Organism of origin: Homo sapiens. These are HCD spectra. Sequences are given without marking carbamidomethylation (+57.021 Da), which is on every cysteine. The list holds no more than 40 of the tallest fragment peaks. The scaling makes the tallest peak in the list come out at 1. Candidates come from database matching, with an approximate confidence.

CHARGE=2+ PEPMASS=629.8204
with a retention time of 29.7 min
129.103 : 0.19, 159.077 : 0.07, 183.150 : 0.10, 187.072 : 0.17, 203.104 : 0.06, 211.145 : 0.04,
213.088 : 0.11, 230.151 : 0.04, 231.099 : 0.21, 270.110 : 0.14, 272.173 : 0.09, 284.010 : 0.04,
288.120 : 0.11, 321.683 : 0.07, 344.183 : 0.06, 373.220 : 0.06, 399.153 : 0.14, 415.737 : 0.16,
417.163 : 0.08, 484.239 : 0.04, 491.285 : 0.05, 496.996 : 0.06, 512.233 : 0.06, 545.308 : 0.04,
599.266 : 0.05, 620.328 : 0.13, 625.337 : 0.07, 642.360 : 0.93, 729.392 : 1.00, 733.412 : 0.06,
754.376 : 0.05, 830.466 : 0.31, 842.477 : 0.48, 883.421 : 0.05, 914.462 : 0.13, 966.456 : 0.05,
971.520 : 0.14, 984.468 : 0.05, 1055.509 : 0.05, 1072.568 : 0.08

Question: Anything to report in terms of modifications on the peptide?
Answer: Negative.

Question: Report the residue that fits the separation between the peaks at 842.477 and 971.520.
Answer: Observed difference: 129.043. Matching residue: glutamate (E). Residue mass: 129.043.

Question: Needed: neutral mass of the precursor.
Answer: 1257.626 Da. Working: subtract the proton mass 1.00728 from the m/z, then multiply by 2.

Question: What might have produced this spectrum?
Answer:
- GETELSPTATPR, probability 0.99

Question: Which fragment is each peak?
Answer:
mz,ion
272.173,y2
373.220,y3
545.308,y5
642.360,y6
321.683,y6 2+
729.392,y7
842.477,y8
971.520,y9
1072.568,y10
187.072,b2
288.120,b3
417.163,b4
625.337,y6-NH3
270.110,b3-H2O
399.153,b4-H2O
512.233,b5-H2O
599.266,b6-H2O
159.077,a2
203.104,int ET-CO
213.088,int ET-H2O
231.099,int ET
344.183,int TEL

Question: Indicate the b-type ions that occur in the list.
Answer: b2, b3 and b4.